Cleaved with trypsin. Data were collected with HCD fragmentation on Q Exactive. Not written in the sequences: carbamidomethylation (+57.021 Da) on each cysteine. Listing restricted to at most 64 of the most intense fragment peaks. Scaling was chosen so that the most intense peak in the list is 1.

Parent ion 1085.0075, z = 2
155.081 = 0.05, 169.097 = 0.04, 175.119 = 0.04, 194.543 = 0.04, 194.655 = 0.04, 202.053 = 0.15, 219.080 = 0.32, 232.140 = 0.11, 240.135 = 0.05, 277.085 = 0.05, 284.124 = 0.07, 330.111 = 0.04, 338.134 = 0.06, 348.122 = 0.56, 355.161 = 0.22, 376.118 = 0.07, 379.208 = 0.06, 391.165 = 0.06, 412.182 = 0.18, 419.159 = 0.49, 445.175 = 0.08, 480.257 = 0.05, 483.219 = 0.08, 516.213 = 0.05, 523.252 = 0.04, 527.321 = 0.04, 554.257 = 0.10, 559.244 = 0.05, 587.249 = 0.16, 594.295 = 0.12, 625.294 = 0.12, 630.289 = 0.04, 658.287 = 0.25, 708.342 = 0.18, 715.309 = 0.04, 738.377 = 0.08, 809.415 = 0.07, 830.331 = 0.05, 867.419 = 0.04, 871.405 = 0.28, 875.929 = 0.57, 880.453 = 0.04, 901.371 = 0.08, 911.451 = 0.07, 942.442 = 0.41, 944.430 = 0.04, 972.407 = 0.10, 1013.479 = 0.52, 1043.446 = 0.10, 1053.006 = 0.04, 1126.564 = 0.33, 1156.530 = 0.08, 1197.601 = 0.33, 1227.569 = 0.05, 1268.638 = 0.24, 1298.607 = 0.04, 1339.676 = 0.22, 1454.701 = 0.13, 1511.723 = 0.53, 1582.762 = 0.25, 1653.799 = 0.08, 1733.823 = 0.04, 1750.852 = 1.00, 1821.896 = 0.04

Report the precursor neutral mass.
Taking the proton mass 1.00728 off the m/z and then multiplying by 2 gives 2168.000 Da.

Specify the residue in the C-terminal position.
R = arginine.

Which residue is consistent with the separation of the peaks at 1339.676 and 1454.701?
Gap: 115.025 | Match: aspartate (D) | Residue mass: 115.027

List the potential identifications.
AM[+15.9949]EAPAAGDAAALAAYNNTFGR
Estimated probability: 0.99

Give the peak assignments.
155.08	b2-CH4SO
169.10	int AP
175.12	y1
219.08	b2
232.14	y2
240.14	int APA
277.09	int M[+15.9949]E
284.12	b3-CH4SO
330.11	b3-H2O
348.12	b3
355.16	b4-CH4SO
379.21	y3
391.17	a4
412.18	int PAAGD
419.16	b4
445.18	int M[+15.9949]EAP
480.26	y4
483.22	int PAAGDA
516.21	b5
523.25	b6-CH4SO
587.25	b6
594.30	y5
630.29	a7
658.29	b7
708.34	y6
715.31	b8
830.33	b9
867.42	y18-NH3 2+
871.41	y7
875.93	y18 2+
901.37	b10
911.45	y19 2+
942.44	y8
972.41	b11
1013.48	y9
1043.45	b12
1053.01	p-CH4SO 2+
1126.56	y10
1156.53	b13
1197.60	y11
1227.57	b14
1268.64	y12
1298.61	b15
1339.68	y13
1454.70	y14
1511.72	y15
1582.76	y16
1653.80	y17
1733.82	y18-NH3
1750.85	y18
1821.90	y19

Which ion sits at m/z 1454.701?
Peak m/z 1454.701 -> y14: the last 14 residues (DAAALAAYNNTFGR), charge 1+.